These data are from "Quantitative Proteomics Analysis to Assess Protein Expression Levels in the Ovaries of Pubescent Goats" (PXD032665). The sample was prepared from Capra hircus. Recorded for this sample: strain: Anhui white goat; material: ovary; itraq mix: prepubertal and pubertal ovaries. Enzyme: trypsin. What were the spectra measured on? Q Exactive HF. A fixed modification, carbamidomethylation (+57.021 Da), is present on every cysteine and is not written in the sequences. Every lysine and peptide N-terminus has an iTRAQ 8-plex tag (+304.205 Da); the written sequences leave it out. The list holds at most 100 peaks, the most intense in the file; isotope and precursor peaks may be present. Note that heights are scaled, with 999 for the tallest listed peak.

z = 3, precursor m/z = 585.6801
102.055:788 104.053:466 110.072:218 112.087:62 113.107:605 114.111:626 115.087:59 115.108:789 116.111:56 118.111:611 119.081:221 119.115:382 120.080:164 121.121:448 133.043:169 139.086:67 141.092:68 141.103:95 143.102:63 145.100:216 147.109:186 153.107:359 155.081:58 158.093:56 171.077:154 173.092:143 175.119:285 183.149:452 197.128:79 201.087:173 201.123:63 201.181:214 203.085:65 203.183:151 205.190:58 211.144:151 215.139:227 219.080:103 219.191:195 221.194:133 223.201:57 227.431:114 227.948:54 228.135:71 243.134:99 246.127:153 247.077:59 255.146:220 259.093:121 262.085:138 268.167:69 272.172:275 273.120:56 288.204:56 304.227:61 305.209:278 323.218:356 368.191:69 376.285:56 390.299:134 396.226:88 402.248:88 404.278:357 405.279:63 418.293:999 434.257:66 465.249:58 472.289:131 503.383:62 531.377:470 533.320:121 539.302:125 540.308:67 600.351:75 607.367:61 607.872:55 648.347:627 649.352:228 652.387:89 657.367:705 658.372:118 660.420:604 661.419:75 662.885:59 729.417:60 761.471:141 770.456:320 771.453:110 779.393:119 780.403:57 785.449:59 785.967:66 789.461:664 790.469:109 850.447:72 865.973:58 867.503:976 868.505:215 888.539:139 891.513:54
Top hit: LIEEVPLGQSIPR (very high)
Calculated mass: 1754.0245 Da; Mass error: -3.4 ppm; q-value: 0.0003; Protein: E3 ubiquitin-protein ligase RNF31 (RNF31, A0A452G9V5); Species: Capra hircus; Precursor neutral mass: 1754.018 Da; Residues whose order the peaks leave open: S10-I11
Fragment annotation: 102.055 = E immonium; 112.087 = R-17 immonium; 113.107 = tag reporter; 114.111 = tag reporter; 115.108 = tag reporter; 116.111 = tag reporter; 118.111 = tag reporter; 119.115 = tag reporter; 121.121 = tag reporter; 158.093 = y1-17; 175.119 = y1; 228.135 = y4-17^2; 255.146 = y2-17; 268.167 = internal-PLG; 272.172 = y2; 273.120 = internal-GQS; 390.299 = a1; 396.226 = internal-PLGQ; 418.293 = b1; 434.257 = y8^2; 472.289 = y4; 503.383 = a2; 531.377 = b2; 539.302 = y10-18^2; 600.351 = y5; 657.367 = y6; 658.372 = y6 M+1; 660.420 = b3; 661.419 = b3 M+1; 761.471 = a4; 770.456 = y7; 771.453 = y7 M+1; 789.461 = b4; 790.469 = b4 M+1; 867.503 = y8; 868.505 = y8 M+1; 888.539 = b5